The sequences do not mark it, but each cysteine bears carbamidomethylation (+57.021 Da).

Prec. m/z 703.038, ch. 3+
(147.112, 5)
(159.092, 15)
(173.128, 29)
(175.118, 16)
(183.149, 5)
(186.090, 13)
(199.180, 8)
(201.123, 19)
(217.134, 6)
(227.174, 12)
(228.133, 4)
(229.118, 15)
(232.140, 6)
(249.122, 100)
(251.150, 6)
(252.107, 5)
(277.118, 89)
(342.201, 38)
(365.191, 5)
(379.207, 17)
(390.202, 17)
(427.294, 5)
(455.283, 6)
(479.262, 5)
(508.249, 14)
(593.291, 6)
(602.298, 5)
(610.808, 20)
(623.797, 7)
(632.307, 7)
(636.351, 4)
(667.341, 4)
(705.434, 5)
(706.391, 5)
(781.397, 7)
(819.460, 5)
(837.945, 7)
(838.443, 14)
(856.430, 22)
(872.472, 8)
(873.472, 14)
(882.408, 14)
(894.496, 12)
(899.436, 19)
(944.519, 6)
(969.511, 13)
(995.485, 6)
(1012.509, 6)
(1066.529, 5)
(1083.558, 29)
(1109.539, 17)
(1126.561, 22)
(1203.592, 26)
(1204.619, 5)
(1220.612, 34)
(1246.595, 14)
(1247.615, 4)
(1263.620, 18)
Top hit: not identified
Precursor neutral mass: 2106.092 Da

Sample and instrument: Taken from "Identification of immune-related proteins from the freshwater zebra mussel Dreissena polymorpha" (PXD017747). Biological source: Dreissena polymorpha. Cleaved with trypsin. Instrument of acquisition: Q Exactive HF.